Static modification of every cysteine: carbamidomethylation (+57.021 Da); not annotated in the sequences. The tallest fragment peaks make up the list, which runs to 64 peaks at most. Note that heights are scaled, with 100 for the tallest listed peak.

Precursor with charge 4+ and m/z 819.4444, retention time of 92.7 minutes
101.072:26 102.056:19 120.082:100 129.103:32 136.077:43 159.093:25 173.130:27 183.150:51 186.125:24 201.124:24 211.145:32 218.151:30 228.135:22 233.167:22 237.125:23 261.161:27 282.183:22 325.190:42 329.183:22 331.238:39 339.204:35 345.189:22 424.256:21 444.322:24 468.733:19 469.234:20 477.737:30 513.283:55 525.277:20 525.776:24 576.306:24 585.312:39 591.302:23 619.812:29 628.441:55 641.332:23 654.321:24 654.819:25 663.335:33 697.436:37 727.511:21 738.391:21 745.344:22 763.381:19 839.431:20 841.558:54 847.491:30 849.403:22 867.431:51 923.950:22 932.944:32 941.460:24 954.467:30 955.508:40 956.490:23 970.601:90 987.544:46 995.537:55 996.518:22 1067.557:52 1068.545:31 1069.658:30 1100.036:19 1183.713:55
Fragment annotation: imm. Q = 101.072, imm. E = 102.056, y1-H2O = 129.103, internal-PI-CO = 183.150, y2-NH3 = 201.124, internal-PI = 211.145, y2 = 218.151, internal-LN = 228.135, internal-PIN = 325.190, y3 = 331.238, b3 = 345.189, internal-PINV = 424.256, y4 = 444.322, b9-H2O^2 = 468.733, b9-H2O^2 13C = 469.234, b9^2 = 477.737, b5 = 513.283, b10-H2O^2 = 525.277, b10-H2O^2 13C = 525.776, b11^2 = 591.302, b12^2 = 619.812, y6 = 628.441, b13-H2O^2 = 654.321, b13-NH3^2 = 654.819, b13^2 = 663.335, y13^2 = 697.436, y7 = 727.511, b7 = 738.391, b15^2 = 763.381, y8 = 841.558, b17^2 = 849.403, b8 = 867.431, b19-NH3^2 = 932.944, b19^2 = 941.460, b9 = 954.467, y9 = 970.601, b10 = 1067.557, y10 = 1069.658, y11 = 1183.713
Proposed peptide: STRPAPQESLNGSLSDGPSPINVENVALLLAK - 99%
Elemental formula: C141H236N40O49
Theoretical neutral mass: 3273.7205 Da
Backbone bonds with an ion: 21 of 31
Measured neutral mass: 3273.748 Da

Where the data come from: Sampled organism(s): Homo sapiens. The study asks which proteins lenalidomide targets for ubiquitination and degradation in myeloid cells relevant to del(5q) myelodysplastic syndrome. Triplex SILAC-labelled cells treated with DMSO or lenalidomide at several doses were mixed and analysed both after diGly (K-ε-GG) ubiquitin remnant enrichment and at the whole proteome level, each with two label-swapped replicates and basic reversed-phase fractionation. Sample conditions: extract: whole proteome; method: triplex SILAC (light/medium/heavy), basic reversed-phase fractionation, Q Exactive; silac mix: light DMSO, medium lenalidomide 1 uM, heavy lenalidomide 10 uM; fraction: 19. For digestion, trypsin was used. Fragmentation was done with HCD.